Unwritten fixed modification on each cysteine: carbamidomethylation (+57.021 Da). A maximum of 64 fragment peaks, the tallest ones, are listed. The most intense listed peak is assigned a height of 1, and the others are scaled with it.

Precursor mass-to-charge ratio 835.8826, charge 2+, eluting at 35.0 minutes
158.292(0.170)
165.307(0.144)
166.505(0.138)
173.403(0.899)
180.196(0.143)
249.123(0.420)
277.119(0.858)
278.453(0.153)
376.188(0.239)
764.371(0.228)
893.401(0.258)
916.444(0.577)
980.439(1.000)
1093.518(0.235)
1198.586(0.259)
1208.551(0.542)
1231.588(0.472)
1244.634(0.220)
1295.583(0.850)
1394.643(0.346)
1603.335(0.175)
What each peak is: 249.123 (a2), 277.119 (b2), 376.188 (b3), 893.401 (y7), 916.444 (y8-CH4SO), 980.439 (y8), 1093.518 (y9), 1208.551 (y10), 1231.588 (y11-CH4SO), 1295.583 (y11), 1394.643 (y12)
Top candidate: FEVSDLSEIEAEM(ox)R
Certainty: 0.99
Modified residues: oxidation on M13
Monoisotopic mass: 1669.7505 Da
Explained intensity: 70%
Bond coverage: 6 of 13
Taxon: Ferrimicrobium acidiphilum
Measured neutral mass: 1669.751 Da
Residues the ladder does not order: F1-E2, E8-R14

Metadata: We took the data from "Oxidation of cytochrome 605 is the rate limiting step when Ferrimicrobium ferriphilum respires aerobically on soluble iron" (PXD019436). Sample source (organism): Ferrimicrobium acidiphilum DSM 19497. Sample details: strain: DSM 19497; material: cells. Digestion: trypsin. MS/MS on Orbitrap Fusion, fragmentation by HCD.